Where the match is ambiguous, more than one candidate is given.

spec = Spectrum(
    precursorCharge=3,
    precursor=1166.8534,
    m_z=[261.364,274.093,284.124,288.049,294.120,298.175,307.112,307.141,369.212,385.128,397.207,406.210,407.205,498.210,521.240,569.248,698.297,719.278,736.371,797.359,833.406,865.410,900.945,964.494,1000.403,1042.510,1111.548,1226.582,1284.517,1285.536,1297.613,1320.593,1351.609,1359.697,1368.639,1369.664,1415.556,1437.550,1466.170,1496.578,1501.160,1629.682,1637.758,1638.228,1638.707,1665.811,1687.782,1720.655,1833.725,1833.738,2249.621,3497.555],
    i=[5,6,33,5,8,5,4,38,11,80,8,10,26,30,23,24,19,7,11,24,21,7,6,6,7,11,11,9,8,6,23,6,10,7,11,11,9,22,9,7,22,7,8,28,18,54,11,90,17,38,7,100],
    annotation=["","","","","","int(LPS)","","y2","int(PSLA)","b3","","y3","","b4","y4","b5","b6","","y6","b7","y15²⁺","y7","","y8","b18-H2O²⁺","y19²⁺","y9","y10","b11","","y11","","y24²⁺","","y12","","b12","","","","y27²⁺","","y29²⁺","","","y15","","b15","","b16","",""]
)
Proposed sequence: SHC[Carbamidomethyl]IAEVENDEMPADLPSLAADFVESKDVC[Carbamidomethyl]K with a sodium ion in place of a proton (+21.982 Da); the site is not settled
ID confidence: high
From protein: Albumin (ALB, P02768) | Location: 311-341 | Species: Homo sapiens

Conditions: Taxonomy: Homo sapiens. Experimental condition: material: cerebrospinal fluid. The peptides come from proteins digested with trypsin. The mass spectrometer was Q Exactive. Fragment m/z values are singly charged equivalents where a charge could be assigned, and as recorded otherwise.